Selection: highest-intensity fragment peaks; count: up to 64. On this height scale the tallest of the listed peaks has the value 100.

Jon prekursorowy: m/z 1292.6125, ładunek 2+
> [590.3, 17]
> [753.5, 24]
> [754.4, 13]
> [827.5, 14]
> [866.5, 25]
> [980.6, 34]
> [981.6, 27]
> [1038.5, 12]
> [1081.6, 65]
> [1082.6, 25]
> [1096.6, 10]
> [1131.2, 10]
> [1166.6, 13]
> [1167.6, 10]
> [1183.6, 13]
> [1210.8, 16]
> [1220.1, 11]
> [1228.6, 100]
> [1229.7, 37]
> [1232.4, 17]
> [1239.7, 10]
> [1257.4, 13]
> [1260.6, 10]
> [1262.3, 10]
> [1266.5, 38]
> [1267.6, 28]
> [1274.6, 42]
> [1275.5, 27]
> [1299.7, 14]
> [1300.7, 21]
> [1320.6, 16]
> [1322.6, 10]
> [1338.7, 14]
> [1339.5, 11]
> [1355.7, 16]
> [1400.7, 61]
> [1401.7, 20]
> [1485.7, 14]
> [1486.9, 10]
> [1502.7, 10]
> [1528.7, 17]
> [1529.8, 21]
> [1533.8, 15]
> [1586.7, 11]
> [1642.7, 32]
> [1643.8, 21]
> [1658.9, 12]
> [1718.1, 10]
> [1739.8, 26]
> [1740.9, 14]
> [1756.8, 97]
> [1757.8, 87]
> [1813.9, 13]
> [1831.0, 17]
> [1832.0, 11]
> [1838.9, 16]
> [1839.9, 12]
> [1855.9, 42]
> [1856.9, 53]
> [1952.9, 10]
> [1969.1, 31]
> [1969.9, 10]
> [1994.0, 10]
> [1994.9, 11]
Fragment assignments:
| m/z | ion |
|---|---|
| 590.3 | y5 |
| 753.5 | y6 +Y |
| 866.5 | y7 +L |
| 980.6 | y8 +N |
| 1081.6 | y9 +T |
| 1228.6 | y10 +F |
| 1299.7 | y11 +A |
| 1400.7 | y12 +T |
| 1528.7 | y13 +Q |
| 1642.7 | y14 +N |
| 1756.8 | y15 +N |
| 1855.9 | y16 +V |
| 1969.1 | y17 +I |
| 827.5 | b7 |
| 1183.6 | b10 +NNQ |
| 1355.7 | b12 +TA |
| 1502.7 | b13 +F |
| 1831.0 | b16 +TNL |
| 1994.0 | b17 +Y |
| 1739.8 | y15-NH3 |
| 1838.9 | y16-NH3 |
| 1038.5 | b9-NH3 |
| 1166.6 | b10-NH3 |
| 1338.7 | b12-NH3 |
| 1485.7 | b13-NH3 |
| 1586.7 | b14-NH3 |
| 1813.9 | b16-NH3 |
| 754.4 | y6 iso1 |
| 981.6 | y8 iso1 |
| 1082.6 | y9 iso1 |
| 1167.6 | b10-NH3 iso1 |
| 1229.7 | y10 iso1 |
| 1339.5 | b12-NH3 iso1 |
| 1401.7 | y12 iso1 |
| 1643.8 | y14 iso1 |
| 1740.9 | y15-NH3 iso1 |
| 1757.8 | y15 iso1 |
| 1832.0 | b16 iso1 |
| 1839.9 | y16-NH3 iso1 |
| 1856.9 | y16 iso1 |
| 1969.9 | y17 iso1 |
| 1994.9 | b17 iso1 |
Proposed sequence: NEELEIVNNQTAFTNLYEQGEK isolated at M+1
Probability: 0.90
Other contenders: none
Modifications: none; Bonds covered: 13 of 21; Stretches of unproven order: N1-E5, E18-K22

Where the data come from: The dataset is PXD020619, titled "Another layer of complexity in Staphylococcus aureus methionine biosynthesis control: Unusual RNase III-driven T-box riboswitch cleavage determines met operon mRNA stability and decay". Organism(s): Staphylococcus aureus subsp. aureus str. Newman. Experimental condition: strain: Newman; material: cells; medium: chemically defined medium without methionine; treatment: methionine addition after methionine deprivation; dose: 10 mM methionine; time: 60 min after methionine addition; method: Orbitrap Elite, label-free. The enzyme used for digestion was trypsin. Fragmentation method: CID. Fragment m/z values are accurate only to about 0.5.